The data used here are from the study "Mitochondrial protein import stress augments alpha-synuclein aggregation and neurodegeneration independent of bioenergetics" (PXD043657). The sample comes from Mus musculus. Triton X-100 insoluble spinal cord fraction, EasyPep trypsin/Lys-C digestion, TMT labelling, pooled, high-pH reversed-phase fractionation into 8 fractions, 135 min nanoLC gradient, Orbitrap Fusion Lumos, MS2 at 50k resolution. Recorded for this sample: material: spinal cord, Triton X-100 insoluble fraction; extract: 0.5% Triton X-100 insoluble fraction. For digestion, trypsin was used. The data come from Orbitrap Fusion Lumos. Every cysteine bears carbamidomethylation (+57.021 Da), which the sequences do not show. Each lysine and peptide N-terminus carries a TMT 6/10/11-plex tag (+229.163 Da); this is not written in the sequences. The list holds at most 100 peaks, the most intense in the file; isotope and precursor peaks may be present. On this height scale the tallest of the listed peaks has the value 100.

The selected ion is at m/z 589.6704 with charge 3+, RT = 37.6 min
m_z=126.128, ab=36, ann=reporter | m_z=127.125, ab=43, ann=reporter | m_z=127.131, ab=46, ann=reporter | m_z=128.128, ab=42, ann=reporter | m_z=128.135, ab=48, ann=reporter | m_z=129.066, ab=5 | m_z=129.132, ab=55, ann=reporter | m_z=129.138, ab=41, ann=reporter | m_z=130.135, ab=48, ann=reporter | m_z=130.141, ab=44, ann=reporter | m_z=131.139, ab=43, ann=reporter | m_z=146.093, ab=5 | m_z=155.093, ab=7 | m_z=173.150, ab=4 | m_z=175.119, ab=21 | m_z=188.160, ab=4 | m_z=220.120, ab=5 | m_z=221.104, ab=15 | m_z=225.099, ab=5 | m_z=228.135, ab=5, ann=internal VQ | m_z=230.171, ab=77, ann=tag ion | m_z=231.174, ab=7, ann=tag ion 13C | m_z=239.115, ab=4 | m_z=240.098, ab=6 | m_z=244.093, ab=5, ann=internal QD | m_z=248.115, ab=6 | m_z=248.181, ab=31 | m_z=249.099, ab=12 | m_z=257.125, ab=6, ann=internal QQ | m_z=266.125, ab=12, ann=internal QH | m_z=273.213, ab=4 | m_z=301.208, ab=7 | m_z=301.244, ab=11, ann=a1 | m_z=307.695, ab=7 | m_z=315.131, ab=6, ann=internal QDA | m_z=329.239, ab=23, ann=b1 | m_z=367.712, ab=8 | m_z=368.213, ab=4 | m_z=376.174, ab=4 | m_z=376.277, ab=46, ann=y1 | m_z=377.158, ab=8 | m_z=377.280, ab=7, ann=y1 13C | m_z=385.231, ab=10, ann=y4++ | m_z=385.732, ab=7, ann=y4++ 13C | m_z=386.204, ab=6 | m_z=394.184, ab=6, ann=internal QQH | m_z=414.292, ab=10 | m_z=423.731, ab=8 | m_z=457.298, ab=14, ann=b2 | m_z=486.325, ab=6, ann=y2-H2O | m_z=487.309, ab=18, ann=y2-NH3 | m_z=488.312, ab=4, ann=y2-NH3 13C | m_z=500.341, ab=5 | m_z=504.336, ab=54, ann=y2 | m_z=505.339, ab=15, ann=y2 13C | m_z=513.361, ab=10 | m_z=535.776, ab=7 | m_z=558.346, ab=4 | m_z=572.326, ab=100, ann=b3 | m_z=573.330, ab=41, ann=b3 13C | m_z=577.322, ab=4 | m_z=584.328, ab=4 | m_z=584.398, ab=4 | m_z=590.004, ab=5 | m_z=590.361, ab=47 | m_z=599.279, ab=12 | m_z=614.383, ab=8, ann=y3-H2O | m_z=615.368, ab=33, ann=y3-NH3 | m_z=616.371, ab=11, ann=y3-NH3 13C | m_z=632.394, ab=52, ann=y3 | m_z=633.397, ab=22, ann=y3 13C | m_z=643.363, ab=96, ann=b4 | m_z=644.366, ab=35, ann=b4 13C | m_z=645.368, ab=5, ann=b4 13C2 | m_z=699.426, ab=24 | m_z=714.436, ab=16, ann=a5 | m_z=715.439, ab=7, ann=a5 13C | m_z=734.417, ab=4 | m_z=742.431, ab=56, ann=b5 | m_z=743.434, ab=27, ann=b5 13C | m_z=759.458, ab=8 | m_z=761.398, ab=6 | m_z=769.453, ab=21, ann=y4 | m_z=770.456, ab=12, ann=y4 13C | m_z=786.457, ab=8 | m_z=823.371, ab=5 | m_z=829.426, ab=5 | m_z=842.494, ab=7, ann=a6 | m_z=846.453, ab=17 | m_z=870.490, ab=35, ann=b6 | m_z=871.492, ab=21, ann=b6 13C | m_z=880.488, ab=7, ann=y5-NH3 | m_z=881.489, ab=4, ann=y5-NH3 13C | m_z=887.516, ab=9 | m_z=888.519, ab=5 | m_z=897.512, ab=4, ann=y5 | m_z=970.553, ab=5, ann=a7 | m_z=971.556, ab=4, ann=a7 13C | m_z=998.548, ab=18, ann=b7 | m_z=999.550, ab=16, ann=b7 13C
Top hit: VQDAVQQHQQK, probability 99%
Mods: only the fixed ones; Molecular formula: C70[13C]8H129N21[15N]2O23; Calculated monoisotopic mass: 1765.9841 Da; Precursor mass error: +3.0 ppm; Protein: ATPase family AAA domain-containing protein 3A (Atad3a, Q925I1); Position in protein: 557-567; Protein's organism: Mus musculus; Neutral mass: 1765.989 Da; Residues whose order the peaks leave open: none